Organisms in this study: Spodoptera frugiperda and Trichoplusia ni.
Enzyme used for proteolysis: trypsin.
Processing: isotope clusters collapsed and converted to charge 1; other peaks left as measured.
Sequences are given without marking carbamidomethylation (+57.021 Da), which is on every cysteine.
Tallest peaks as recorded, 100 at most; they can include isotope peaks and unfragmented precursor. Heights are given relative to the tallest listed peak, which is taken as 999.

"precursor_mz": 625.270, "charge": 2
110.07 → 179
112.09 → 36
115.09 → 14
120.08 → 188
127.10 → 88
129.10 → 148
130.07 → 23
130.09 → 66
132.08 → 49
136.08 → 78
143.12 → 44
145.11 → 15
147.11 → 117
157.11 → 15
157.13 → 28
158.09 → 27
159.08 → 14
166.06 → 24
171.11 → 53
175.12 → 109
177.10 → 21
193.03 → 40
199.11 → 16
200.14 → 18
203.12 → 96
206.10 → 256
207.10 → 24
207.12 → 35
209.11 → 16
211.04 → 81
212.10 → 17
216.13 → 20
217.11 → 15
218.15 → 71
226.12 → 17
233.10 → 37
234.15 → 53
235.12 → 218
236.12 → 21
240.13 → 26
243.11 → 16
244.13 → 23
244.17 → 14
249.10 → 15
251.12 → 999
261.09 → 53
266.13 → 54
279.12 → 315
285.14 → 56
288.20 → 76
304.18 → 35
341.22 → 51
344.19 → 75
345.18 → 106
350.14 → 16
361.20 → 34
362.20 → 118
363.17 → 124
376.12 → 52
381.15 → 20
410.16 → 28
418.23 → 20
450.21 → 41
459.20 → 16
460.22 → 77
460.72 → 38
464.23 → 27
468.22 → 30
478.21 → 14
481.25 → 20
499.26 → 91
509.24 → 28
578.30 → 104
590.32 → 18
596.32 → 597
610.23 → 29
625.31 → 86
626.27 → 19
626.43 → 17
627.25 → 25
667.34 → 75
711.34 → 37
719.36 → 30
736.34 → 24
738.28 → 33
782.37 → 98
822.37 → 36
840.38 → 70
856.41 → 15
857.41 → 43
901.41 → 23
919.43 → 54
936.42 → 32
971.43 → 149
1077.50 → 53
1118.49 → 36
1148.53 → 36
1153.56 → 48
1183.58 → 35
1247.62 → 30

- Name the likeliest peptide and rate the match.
  1. MFMEDPHQSK	99%

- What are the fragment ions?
  251.12 is a(2) | 596.32 is y(5) | 279.12 is b(2) | 235.12 is PH internal | 120.08 is imm(F) | 110.07 is imm(H) | 971.43 is y(8) | 129.10 is y(1)-H2O | 363.17 is PHQ internal | 362.20 is y(3) | 147.11 is y(1) | 345.18 is y(3)-NH3 | 578.30 is y(5)-H2O | 499.26 is y(4) | 344.19 is y(3)-H2O | 840.38 is y(7) | 130.09 is y(1)-NH3 | 266.13 is HQ internal | 234.15 is y(2) | 261.09 is ME internal | 376.12 is MED internal | 450.21 is PHQS internal | 711.34 is y(6) | 233.10 is ME-CO internal | 822.37 is y(7)-H2O | 1118.49 is y(9) | 207.12 is PH-CO internal | 410.16 is b(3) | 236.12 is PH internal iso1 | 216.13 is y(2)-H2O | 481.25 is y(4)-H2O | 350.14 is DPH internal

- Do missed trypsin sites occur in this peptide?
  Missed cleavages: none.

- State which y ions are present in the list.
  y1, y2, y3, y4, y5, y6, y7, y8 and y9.

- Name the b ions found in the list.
  b2 and b3.

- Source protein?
  Aspartate aminotransferase (LOC118263189, A0A9R0EFN9, Spodoptera frugiperda), residues 22 to 31; the same sequence is also encoded elsewhere (other genes: 1).